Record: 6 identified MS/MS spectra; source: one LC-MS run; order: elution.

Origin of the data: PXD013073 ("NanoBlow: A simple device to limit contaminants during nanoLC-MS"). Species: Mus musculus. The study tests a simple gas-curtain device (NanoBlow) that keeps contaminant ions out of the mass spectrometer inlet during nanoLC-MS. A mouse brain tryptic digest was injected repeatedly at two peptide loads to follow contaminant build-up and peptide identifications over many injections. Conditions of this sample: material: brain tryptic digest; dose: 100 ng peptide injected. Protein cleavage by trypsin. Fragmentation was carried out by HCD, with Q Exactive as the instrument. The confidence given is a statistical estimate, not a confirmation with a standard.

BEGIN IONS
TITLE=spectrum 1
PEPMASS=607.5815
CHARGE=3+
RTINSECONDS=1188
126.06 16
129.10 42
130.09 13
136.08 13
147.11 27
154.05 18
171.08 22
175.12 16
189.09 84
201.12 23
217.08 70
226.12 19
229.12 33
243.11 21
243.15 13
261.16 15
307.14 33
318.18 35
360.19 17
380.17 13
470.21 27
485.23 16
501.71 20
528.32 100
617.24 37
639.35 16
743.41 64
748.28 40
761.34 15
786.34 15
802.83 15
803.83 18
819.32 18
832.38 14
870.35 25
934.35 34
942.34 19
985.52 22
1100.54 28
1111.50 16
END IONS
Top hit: SENKNEGQDAMM(ox)YC(cam)K
Match confidence: strong, 95%
Could also be: nothing close
Mods: oxidation on M12 and carbamidomethylation on C14
Fragment matches: y1-18 = 129.10; y1-17 = 130.09; imm Y = 136.08; y1 = 147.11; a2 = 189.09; b2 = 217.08; int. NK = 243.15; y2 = 307.14; b7^2 = 380.17; y3 = 470.21; b9^2 = 501.71; y4 = 617.24; y5 = 748.28; y13^2 = 802.83; y6 = 819.32; b8-17 = 870.35; y7 = 934.35

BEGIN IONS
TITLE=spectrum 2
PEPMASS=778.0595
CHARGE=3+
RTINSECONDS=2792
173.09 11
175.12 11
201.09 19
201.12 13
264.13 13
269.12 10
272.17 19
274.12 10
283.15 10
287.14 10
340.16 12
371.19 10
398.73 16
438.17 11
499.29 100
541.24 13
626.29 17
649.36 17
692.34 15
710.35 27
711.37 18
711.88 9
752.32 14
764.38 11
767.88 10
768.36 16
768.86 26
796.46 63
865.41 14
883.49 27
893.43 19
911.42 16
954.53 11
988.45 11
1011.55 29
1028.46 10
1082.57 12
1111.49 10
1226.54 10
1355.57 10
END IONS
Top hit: TGSPGGPGVGGSPGGGAAGASPSLPPSAK
Match confidence: strong, 90%
Could also be: nothing close
Mods: none
Fragment matches: y2-17 = 201.12; int. GGPG = 269.12; int. AGAS = 287.14; int. PGGGA = 340.16; y8^2 = 398.73; y5 = 499.29; b9-18 = 692.34; b9 = 710.35; y17^2 = 711.37; y8 = 796.46; y9 = 883.49; b12 = 911.42; y10 = 954.53; y11 = 1011.55; y12 = 1082.57
Likely co-fragmented peptide: AEEDSMEDPYELK (2+), giving b2 = 201.09; y5 = 649.36; y6 = 764.38; y7 = 893.43; y11 = 1355.57

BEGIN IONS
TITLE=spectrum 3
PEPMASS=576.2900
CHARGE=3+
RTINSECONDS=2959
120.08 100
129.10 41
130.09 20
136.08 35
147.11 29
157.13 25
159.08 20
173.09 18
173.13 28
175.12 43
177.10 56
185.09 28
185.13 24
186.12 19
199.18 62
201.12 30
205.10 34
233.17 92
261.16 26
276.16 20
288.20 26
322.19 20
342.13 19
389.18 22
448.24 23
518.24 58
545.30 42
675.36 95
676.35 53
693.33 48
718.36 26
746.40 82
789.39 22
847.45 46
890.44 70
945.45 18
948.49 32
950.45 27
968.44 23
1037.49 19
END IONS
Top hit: LLDPEDVDVDKPDEK
Match confidence: strong, 90%
Could also be: nothing close
Mods: none
Fragment matches: y1-18 = 129.10; y1-17 = 130.09; y1 = 147.11; a2 = 199.18; y2 = 276.16; y12^2 = 693.33; y8 = 945.45

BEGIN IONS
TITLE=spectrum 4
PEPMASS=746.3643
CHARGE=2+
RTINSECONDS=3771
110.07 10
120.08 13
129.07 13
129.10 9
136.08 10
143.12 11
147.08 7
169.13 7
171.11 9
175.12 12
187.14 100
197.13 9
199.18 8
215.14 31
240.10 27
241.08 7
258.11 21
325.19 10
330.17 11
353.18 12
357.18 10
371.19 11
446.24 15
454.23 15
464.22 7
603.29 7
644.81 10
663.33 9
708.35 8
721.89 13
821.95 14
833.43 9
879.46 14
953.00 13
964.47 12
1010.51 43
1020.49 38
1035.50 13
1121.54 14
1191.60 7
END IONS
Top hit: EQLTPSQLMGMEK
Match confidence: strong, 90%
Could also be: nothing close
Mods: none
Fragment matches: y1-18 = 129.10; b2-18 = 240.10; b2-17 = 241.08; b2 = 258.11; b3-18 = 353.18; b3 = 371.19; b4-18 = 454.23; y4 = 464.22; y6 = 708.35; b8-18 = 879.46; y9 = 1020.49; y10 = 1121.54

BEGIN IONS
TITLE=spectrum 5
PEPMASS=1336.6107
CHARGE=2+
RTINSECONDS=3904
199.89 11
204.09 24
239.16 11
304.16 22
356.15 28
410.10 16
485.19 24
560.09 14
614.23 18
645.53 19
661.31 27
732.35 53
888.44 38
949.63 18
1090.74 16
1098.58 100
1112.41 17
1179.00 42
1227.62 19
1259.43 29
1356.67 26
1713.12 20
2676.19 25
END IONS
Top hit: TTIPEEEEEEEEEPIGVAVEEER
Match confidence: strong, 90%
Could also be: nothing close
Mods: none
Fragment matches: y2 = 304.16; int. PEE = 356.15; int. PEEEE = 614.23; y5 = 661.31; y6 = 732.35; y8 = 888.44; y10 = 1098.58; y20^2 = 1179.00; y11 = 1227.62; y12 = 1356.67

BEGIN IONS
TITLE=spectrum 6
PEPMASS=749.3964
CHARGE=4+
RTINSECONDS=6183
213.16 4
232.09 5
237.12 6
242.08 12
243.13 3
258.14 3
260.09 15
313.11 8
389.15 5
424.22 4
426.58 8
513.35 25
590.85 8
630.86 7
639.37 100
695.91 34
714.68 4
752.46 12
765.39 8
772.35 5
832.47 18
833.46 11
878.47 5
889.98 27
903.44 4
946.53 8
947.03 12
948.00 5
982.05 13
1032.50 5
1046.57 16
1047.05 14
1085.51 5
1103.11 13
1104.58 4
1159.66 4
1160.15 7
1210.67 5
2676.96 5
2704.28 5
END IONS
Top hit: DGSASGTTLLEALDC(cam)ILPPTRPTDKPLR
Match confidence: strong, 90%
Could also be: nothing close
Mods: carbamidomethylation on C15
Fragment matches: a3 = 232.09; b3-18 = 242.08; int. LE = 243.13; b3 = 260.09; b4-18 = 313.11; int. LDC(cam) = 389.15; y11^3 = 426.58; y4 = 513.35; y10^2 = 590.85; y11-17^2 = 630.86; y11^2 = 639.37; y12^2 = 695.91; y13^2 = 752.46; b9-18 = 772.35; y14^2 = 832.47; y15^2 = 889.98; b10 = 903.44; y16^2 = 946.53; y16^2 iso1 = 947.03; y17^2 = 982.05; b11 = 1032.50; y18^2 = 1046.57; b12-18 = 1085.51; y19^2 = 1103.11; y20^2 = 1159.66